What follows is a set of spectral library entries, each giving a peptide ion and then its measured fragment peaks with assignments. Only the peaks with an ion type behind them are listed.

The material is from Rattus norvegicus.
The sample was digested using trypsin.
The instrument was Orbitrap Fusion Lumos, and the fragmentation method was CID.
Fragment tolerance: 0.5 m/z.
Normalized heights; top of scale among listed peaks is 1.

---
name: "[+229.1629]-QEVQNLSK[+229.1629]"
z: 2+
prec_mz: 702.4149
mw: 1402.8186
mass_to_charge: [330.3,358.2,376.2,463.3,487.2,576.3,586.3,587.1,673.4,690.3,691.3,693.7,714.3,801.4,818.5,819.3,828.4,829.3,900.5,901.4,913.5,917.5,918.6,941.5,1010.5,1028.5,1046.6,1047.4]
relInt: [0.11,0.26,0.21,0.41,0.54,0.17,0.34,0.03,0.05,0.30,0.05,1.00,0.18,0.16,0.40,0.03,0.23,0.06,0.06,0.03,0.04,0.46,0.03,0.40,0.04,0.28,0.39,0.03]
annotation: ["a1","b1","y1","y2","b2","y3","b3","b3 isotope","y4-NH3","y4","y4 isotope","parent-H2O++","b4","y5-NH3","y5","y5 isotope","b5","b5 isotope","y6-NH3","y6-NH3 isotope","a6","y6","y6 isotope","b6","b7-H2O","b7","y7","y7 isotope"]
Match confidence: 99%

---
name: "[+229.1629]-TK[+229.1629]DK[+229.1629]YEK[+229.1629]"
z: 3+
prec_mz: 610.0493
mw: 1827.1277
mass_to_charge: [376.3,402.2,513.3,570.9,604.1,668.5,727.0,749.4,803.5,804.5,1025.6,1026.6]
relInt: [0.14,0.33,1.00,0.07,0.37,0.09,0.20,0.09,0.55,0.11,0.17,0.05]
annotation: ["y1","b3++","y4++","y5++","parent-H2O+++","y3","b6++","y6++","b3","b3 isotope","y4","y4 isotope"]
Match confidence: 98%

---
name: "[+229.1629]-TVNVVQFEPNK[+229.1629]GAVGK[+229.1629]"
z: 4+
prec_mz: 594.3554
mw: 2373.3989
mass_to_charge: [371.9,376.3,377.2,410.4,433.3,434.3,435.9,502.5,509.5,532.3,533.4,545.2,573.8,614.9,643.3,644.4,660.4,661.4,679.4,742.4,743.5,753.1,816.9,870.5,871.5,922.2,1146.7,1147.6]
relInt: [0.23,0.14,0.04,0.36,0.36,0.06,0.13,0.11,0.38,0.14,0.04,0.14,0.43,1.00,0.22,0.04,0.07,0.04,0.11,0.14,0.07,0.31,0.16,0.16,0.07,0.14,0.06,0.04]
annotation: ["b5++","y1","y1 isotope","y8+++","y2","y2 isotope","b6++","y10+++","y6++ or b7++","y3","y3 isotope","y11+++","b8++","y8++","b4","b4 isotope","y5","y5 isotope","y9++ or b10++","b5","b5 isotope","y10++","y11++","b6","b6 isotope","b13++","b8","b8 isotope"]
Match confidence: 99%

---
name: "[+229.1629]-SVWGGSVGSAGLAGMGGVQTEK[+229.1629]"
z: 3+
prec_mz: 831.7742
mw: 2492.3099
mass_to_charge: [376.3,416.2,505.3,506.3,568.3,588.1,602.3,606.3,607.2,644.4,680.0,708.6,716.4,717.5,734.5,735.5,773.7,793.5,802.6,871.7,880.7,890.5,891.4,902.5,903.5,929.5,935.6,944.6,947.5,948.6,986.3,995.3,1059.7,1117.5,1135.6,1136.6,1287.7,1546.7]
relInt: [0.44,0.13,0.40,0.09,0.11,0.19,0.18,0.36,0.13,0.26,0.46,0.95,0.27,0.15,0.49,0.16,0.36,0.10,0.77,0.19,0.71,0.49,0.16,0.24,0.11,0.11,0.10,0.18,0.55,0.19,0.31,1.00,0.30,0.14,0.21,0.16,0.23,0.10]
annotation: ["y1","b2","y2","y2 isotope","y9++","b11++","b3","y3","y3 isotope","b12++","b13++","b14++","b5","b5 isotope","y4","y4 isotope","b15++","b16-H2O++","b16++","b18-H2O++","b18++","y6","y6 isotope","b7","b7 isotope","y7-H2O","b19-H2O++","b19++","y7","y7 isotope","b20-H2O++","b20++","b21++","b10 or y9-H2O","y9","y9 isotope","b12","b15"]
Match confidence: 99%